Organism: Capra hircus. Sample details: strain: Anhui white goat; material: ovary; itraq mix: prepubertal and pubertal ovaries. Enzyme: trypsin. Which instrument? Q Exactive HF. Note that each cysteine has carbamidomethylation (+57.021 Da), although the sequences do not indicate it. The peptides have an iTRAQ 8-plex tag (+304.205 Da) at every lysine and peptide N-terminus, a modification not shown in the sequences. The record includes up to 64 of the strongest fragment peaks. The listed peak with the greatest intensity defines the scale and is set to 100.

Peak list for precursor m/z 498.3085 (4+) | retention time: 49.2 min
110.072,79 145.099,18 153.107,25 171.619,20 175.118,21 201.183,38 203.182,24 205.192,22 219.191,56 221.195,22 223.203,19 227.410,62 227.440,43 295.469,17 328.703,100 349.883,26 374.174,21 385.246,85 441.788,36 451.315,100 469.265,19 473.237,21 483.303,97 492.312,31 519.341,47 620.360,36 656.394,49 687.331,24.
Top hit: TLHLLTLNLSEK, 99%
Mods: only the fixed ones
Elemental formula: C76[13C]14H156N22[15N]2O25
Share of listed intensity explained: 54%
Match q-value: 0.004
Protein: Fasciculation and elongation protein zeta 2 (FEZ2, A0A452FTU4)
Peaks accounted for:
| m/z | ion |
|---|---|
| 110.072 | imm. H |
| 328.703 | b3^2 |
| 385.246 | b4^2 |
| 441.788 | b5^2 |
| 451.315 | y1 |
| 483.303 | b6-H2O^2 |
| 492.312 | b6^2 |
| 519.341 | b2 |
| 656.394 | b3 |